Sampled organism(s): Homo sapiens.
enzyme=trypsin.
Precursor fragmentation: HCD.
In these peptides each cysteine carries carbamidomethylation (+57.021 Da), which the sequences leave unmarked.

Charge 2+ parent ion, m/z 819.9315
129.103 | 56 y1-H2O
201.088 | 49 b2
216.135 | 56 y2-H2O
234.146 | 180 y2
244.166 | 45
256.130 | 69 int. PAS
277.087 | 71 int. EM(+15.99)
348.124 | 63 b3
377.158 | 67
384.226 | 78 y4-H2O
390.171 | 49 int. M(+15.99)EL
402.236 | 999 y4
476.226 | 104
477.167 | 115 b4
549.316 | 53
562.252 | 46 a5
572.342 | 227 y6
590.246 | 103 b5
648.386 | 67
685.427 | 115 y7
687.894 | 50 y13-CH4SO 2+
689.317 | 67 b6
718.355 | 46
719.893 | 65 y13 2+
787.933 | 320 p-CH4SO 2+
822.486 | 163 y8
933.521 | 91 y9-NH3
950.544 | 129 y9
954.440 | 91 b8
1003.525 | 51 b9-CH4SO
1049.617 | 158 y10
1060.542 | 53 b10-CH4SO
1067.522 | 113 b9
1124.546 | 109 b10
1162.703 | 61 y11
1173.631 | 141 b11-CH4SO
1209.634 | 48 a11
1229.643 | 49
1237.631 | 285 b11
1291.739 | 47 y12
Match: AEM(+15.99)ELVQHIGIPASK
Conf.: 0.99
Explained intensity: 91% | Bond coverage: 11 of 14 | From protein: Antizyme inhibitor 2 (AZIN2, Q96A70) | Species: Homo sapiens | Observed mass: 1637.848 Da | Stretches of unproven order: A1-E2, P12-A13, S14-K15